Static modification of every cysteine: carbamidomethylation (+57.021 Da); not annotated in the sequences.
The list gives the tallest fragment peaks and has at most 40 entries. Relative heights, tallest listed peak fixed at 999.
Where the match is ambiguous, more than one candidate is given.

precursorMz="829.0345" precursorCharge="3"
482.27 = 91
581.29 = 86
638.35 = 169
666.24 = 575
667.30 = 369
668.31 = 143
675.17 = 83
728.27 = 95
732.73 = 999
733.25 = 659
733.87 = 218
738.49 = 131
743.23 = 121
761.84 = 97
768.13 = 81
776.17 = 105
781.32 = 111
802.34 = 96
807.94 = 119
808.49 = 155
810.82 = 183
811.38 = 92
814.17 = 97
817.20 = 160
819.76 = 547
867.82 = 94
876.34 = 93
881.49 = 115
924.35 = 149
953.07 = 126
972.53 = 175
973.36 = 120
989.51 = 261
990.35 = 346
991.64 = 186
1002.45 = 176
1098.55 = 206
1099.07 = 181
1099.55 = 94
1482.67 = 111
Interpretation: [Acetyl]-AEVKEEEM[Oxidation]QPEDGFGLGVCFR (confidence 90%)
Mods: acetylation on the N-terminus and oxidation on M8; Theoretical neutral mass: 2484.0937 Da; Precursor mass error: -4.8 ppm; Explained intensity: 14%; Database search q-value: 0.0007; From protein: Uric acid-xanthine permease (AB1Y20_021049, A0AB34JK83); Position in protein: 2-22; Organism: Prymnesium parvum; Precursor neutral mass: 2484.082 Da; Residues whose order the peaks leave open: A1-F14, C19-R21
Ions assigned:
y3 482.27
y4 581.29
y5 638.35
y7 808.49
b15²⁺ 867.82
b16²⁺ 924.35
b17²⁺ 953.07
b18²⁺ 1002.45
b6 or b12-H2O²⁺ 728.27

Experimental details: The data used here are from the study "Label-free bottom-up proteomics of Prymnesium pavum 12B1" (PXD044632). Taxonomy: Prymnesium parvum. Sample details: strain: 12B1; material: lyophilized cell pellet; extract: tryptic peptides (urea/SDS lysate). Digest: trypsin. Instrument = Orbitrap Fusion; fragmentation = CID. Fragment masses are of low resolution, good to about 0.5 m/z.